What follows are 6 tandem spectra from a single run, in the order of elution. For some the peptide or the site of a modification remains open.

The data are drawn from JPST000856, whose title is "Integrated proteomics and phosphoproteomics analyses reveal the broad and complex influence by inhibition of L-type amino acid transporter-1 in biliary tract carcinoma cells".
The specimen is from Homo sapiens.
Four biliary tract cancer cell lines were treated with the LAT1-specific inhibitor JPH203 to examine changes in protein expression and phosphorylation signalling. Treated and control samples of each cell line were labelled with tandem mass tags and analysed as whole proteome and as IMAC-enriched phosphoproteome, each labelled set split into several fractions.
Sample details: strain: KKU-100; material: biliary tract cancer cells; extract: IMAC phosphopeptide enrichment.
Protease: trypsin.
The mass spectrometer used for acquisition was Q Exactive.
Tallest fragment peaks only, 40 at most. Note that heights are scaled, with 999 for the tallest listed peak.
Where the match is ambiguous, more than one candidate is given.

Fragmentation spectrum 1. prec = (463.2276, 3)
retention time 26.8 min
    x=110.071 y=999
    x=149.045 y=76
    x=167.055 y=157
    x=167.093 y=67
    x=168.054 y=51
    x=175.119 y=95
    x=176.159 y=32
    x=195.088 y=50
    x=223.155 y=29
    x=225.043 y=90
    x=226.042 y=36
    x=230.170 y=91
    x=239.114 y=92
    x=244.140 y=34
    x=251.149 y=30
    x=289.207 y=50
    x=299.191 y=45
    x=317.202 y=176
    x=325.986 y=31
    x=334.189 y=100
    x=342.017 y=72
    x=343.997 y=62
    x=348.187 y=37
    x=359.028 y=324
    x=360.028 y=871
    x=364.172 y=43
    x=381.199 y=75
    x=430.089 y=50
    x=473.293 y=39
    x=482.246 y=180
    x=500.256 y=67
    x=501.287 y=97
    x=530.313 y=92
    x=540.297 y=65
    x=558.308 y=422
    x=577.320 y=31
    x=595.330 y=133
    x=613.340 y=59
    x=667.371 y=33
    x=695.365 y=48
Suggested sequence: [TMT6plex]-SPSGHLTHS[Phospho]R
Confidence: moderate, 80%
Assigned peaks:
    x=110.071 y=999 [imm. H]
    x=149.045 y=76 [?]
    x=167.055 y=157 [?]
    x=167.093 y=67 [internal GH-CO]
    x=168.054 y=51 [?]
    x=175.119 y=95 [y1]
    x=176.159 y=32 [?]
    x=195.088 y=50 [internal GH]
    x=223.155 y=29 [internal HL-CO]
    x=225.043 y=90 [?]
    x=226.042 y=36 [?]
    x=230.170 y=91 [intact tag]
    x=239.114 y=92 [internal TH]
    x=244.140 y=34 [y2-H3PO4]
    x=251.149 y=30 [internal HL]
    x=289.207 y=50 [a1]
    x=299.191 y=45 [?]
    x=317.202 y=176 [b1]
    x=325.986 y=31 [?]
    x=334.189 y=100 [?]
    x=342.017 y=72 [?]
    x=343.997 y=62 [?]
    x=348.187 y=37 [b5++]
    x=359.028 y=324 [?]
    x=360.028 y=871 [?]
    x=364.172 y=43 [?]
    x=381.199 y=75 [y3-H3PO4]
    x=430.089 y=50 [?]
    x=473.293 y=39 [a3]
    x=482.246 y=180 [y4-H3PO4]
    x=500.256 y=67 [?]
    x=501.287 y=97 [b3]
    x=530.313 y=92 [a4]
    x=540.297 y=65 [b4-H2O]
    x=558.308 y=422 [b4]
    x=577.320 y=31 [?]
    x=595.330 y=133 [y5-H3PO4]
    x=613.340 y=59 [?]
    x=667.371 y=33 [a5]
    x=695.365 y=48 [b5]

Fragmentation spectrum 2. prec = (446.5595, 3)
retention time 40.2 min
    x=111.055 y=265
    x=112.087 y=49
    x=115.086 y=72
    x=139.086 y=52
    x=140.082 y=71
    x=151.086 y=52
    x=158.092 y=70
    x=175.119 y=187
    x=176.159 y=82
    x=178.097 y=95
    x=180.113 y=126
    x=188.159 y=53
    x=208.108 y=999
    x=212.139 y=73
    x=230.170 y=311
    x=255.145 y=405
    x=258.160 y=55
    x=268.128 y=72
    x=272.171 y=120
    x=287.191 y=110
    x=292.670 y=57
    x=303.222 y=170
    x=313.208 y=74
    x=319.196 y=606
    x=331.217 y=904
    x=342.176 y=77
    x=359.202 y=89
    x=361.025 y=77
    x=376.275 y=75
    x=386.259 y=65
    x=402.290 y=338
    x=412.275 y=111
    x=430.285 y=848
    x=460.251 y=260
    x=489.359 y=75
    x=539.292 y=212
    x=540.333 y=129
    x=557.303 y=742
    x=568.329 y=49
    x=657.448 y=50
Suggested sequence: [TMT6plex]-TVSS[Phospho]PPTSPR
Confidence: strong, 95%
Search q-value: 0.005
Assigned peaks:
    x=111.055 y=265 [?]
    x=112.087 y=49 [imm. R-NH3]
    x=115.086 y=72 [?]
    x=139.086 y=52 [?]
    x=140.082 y=71 [?]
    x=151.086 y=52 [?]
    x=158.092 y=70 [y1-NH3]
    x=175.119 y=187 [y1]
    x=176.159 y=82 [?]
    x=178.097 y=95 [?]
    x=180.113 y=126 [?]
    x=188.159 y=53 [?]
    x=208.108 y=999 [?]
    x=212.139 y=73 [?]
    x=230.170 y=311 [intact tag]
    x=255.145 y=405 [y2-NH3]
    x=258.160 y=55 [?]
    x=268.128 y=72 [?]
    x=272.171 y=120 [y2]
    x=287.191 y=110 [?]
    x=292.670 y=57 [?]
    x=303.222 y=170 [a1]
    x=313.208 y=74 [?]
    x=319.196 y=606 [?]
    x=331.217 y=904 [b1]
    x=342.176 y=77 [y3-NH3]
    x=359.202 y=89 [y3]
    x=361.025 y=77 [?]
    x=376.275 y=75 [?]
    x=386.259 y=65 [?]
    x=402.290 y=338 [a2]
    x=412.275 y=111 [b2-H2O]
    x=430.285 y=848 [b2]
    x=460.251 y=260 [y4]
    x=489.359 y=75 [?]
    x=539.292 y=212 [y5-H2O]
    x=540.333 y=129 [?]
    x=557.303 y=742 [y5]
    x=568.329 y=49 [?]
    x=657.448 y=50 [?]

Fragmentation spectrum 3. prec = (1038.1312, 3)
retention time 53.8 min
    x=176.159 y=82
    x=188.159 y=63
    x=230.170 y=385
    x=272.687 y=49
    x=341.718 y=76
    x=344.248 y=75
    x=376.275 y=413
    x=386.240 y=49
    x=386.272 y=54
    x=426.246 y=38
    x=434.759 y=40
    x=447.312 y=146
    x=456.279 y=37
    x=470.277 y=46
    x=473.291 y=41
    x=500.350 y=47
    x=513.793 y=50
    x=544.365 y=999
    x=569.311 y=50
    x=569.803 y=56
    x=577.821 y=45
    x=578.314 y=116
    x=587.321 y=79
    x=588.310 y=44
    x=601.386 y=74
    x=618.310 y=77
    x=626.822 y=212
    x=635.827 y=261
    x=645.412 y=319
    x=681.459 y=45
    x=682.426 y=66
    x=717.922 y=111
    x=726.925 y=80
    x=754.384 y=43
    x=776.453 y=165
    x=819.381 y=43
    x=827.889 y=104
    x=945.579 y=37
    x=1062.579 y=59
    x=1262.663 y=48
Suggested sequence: [TMT6plex]-RRAS[Phospho]WASENGET[Phospho]DAEGTQMTPAK[TMT6plex] selected as M+1
Confidence: strong, 95%
Assigned peaks:
    x=176.159 y=82 [?]
    x=188.159 y=63 [?]
    x=230.170 y=385 [intact tag]
    x=272.687 y=49 [y3++]
    x=341.718 y=76 [b4-H3PO4++]
    x=344.248 y=75 [?]
    x=376.275 y=413 [y1]
    x=386.240 y=49 [?]
    x=386.272 y=54 [b1]
    x=426.246 y=38 [?]
    x=434.759 y=40 [b5-H3PO4++]
    x=447.312 y=146 [y2]
    x=456.279 y=37 [?]
    x=470.277 y=46 [b6-H3PO4++]
    x=473.291 y=41 [?]
    x=500.350 y=47 [?]
    x=513.793 y=50 [b7-H3PO4++]
    x=544.365 y=999 [y3]
    x=569.311 y=50 [?]
    x=569.803 y=56 [?]
    x=577.821 y=45 [?]
    x=578.314 y=116 [b8-H3PO4++]
    x=587.321 y=79 [?]
    x=588.310 y=44 [?]
    x=601.386 y=74 [?]
    x=618.310 y=77 [?]
    x=626.822 y=212 [?]
    x=635.827 y=261 [?]
    x=645.412 y=319 [y4]
    x=681.459 y=45 [?]
    x=682.426 y=66 [b4-H3PO4]
    x=717.922 y=111 [?]
    x=726.925 y=80 [?]
    x=754.384 y=43 [?]
    x=776.453 y=165 [y5]
    x=819.381 y=43 [?]
    x=827.889 y=104 [?]
    x=945.579 y=37 [?]
    x=1062.579 y=59 [y8]
    x=1262.663 y=48 [y10]

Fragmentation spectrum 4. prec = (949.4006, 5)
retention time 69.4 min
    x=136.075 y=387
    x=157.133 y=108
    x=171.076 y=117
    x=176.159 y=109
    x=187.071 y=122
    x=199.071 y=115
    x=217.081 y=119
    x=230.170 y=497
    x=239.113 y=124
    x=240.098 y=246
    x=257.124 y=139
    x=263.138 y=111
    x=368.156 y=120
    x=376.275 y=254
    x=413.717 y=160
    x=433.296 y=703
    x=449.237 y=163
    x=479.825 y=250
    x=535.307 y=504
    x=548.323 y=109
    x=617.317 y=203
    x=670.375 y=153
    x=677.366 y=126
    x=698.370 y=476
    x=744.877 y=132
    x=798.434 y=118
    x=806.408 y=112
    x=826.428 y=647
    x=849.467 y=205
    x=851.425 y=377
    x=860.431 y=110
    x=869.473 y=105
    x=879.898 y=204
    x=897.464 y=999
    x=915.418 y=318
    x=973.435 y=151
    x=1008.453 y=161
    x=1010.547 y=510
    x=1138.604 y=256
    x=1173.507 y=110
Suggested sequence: no reliable match

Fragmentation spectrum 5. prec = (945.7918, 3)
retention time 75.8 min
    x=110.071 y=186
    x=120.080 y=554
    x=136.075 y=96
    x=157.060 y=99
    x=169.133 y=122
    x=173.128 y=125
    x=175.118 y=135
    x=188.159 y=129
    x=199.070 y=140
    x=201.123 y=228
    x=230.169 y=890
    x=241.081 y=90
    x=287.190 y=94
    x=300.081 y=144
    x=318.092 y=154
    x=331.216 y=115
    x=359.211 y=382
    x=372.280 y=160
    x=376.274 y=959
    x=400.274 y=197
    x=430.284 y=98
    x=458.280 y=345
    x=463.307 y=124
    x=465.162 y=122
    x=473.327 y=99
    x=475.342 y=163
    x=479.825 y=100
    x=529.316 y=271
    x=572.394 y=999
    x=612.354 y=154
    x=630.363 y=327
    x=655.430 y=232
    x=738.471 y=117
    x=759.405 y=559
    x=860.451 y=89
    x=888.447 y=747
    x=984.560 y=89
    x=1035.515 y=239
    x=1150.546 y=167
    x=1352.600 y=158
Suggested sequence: [TMT6plex]-EVATEEFNSDISLSDNTT[Phospho]PVK[TMT6plex] selected as M+1
Confidence: strong, 90%
Assigned peaks:
    x=110.071 y=186 [?]
    x=120.080 y=554 [imm. F]
    x=136.075 y=96 [?]
    x=157.060 y=99 [?]
    x=169.133 y=122 [?]
    x=173.128 y=125 [internal IS-CO]
    x=175.118 y=135 [?]
    x=188.159 y=129 [?]
    x=199.070 y=140 [?]
    x=201.123 y=228 [internal IS]
    x=230.169 y=890 [intact tag]
    x=241.081 y=90 [?]
    x=287.190 y=94 [?]
    x=300.081 y=144 [?]
    x=318.092 y=154 [?]
    x=331.216 y=115 [a1]
    x=359.211 y=382 [b1]
    x=372.280 y=160 [?]
    x=376.274 y=959 [y1]
    x=400.274 y=197 [?]
    x=430.284 y=98 [a2]
    x=458.280 y=345 [b2]
    x=463.307 y=124 [?]
    x=465.162 y=122 [?]
    x=473.327 y=99 [?]
    x=475.342 y=163 [y2]
    x=479.825 y=100 [?]
    x=529.316 y=271 [b3]
    x=572.394 y=999 [y3]
    x=612.354 y=154 [b4-H2O]
    x=630.363 y=327 [b4]
    x=655.430 y=232 [y4-H3PO4]
    x=738.471 y=117 [?]
    x=759.405 y=559 [b5]
    x=860.451 y=89 [a6]
    x=888.447 y=747 [b6]
    x=984.560 y=89 [?]
    x=1035.515 y=239 [b7]
    x=1150.546 y=167 [?]
    x=1352.600 y=158 [?]

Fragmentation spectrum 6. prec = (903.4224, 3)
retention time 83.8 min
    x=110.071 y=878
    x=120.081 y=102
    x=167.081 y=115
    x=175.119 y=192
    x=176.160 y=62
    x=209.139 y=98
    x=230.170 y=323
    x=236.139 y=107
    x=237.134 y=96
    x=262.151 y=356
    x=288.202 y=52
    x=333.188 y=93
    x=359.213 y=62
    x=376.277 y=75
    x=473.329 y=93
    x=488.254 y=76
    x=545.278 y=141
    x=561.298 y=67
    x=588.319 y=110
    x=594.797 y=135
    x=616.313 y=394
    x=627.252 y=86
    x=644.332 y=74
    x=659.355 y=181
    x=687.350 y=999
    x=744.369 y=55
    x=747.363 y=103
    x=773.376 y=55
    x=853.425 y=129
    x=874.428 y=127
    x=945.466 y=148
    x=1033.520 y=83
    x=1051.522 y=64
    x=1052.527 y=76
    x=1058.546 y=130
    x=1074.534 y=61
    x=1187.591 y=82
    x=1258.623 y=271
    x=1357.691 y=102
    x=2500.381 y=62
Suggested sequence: [TMT6plex]-EEGAAPS[Phospho]PTHVAELATM[Oxidation]EVESAR selected as M+1
Confidence: moderate, 80%
Not ruled out: [TMT6plex]-EEGAAPSPT[Phospho]HVAELATM[Oxidation]EVESAR selected as M+1 (very weak, 15%)
Assigned peaks, taking the likeliest candidate:
    x=110.071 y=878 [imm. H]
    x=120.081 y=102 [?]
    x=167.081 y=115 [?]
    x=175.119 y=192 [y1]
    x=176.160 y=62 [?]
    x=209.139 y=98 [internal HV-CO]
    x=230.170 y=323 [intact tag]
    x=236.139 y=107 [?]
    x=237.134 y=96 [internal HV]
    x=262.151 y=356 [?]
    x=288.202 y=52 [?]
    x=333.188 y=93 [y3]
    x=359.213 y=62 [b1]
    x=376.277 y=75 [?]
    x=473.329 y=93 [?]
    x=488.254 y=76 [b2]
    x=545.278 y=141 [b3]
    x=561.298 y=67 [y5]
    x=588.319 y=110 [a4]
    x=594.797 y=135 [b10-H3PO4++]
    x=616.313 y=394 [b4]
    x=627.252 y=86 [?]
    x=644.332 y=74 [b11-H3PO4++]
    x=659.355 y=181 [a5]
    x=687.350 y=999 [b5]
    x=744.369 y=55 [b13-H3PO4++]
    x=747.363 y=103 [?]
    x=773.376 y=55 [y7-CH4SO]
    x=853.425 y=129 [b7-H3PO4]
    x=874.428 y=127 [y8-CH4SO]
    x=945.466 y=148 [y9-CH4SO]
    x=1033.520 y=83 [?]
    x=1051.522 y=64 [b9-H3PO4]
    x=1052.527 y=76 [b9-H3PO4 isotope]
    x=1058.546 y=130 [y10-CH4SO]
    x=1074.534 y=61 [b19-H3PO4++]
    x=1187.591 y=82 [y11-CH4SO]
    x=1258.623 y=271 [y12-CH4SO]
    x=1357.691 y=102 [y13-CH4SO]
    x=2500.381 y=62 [?]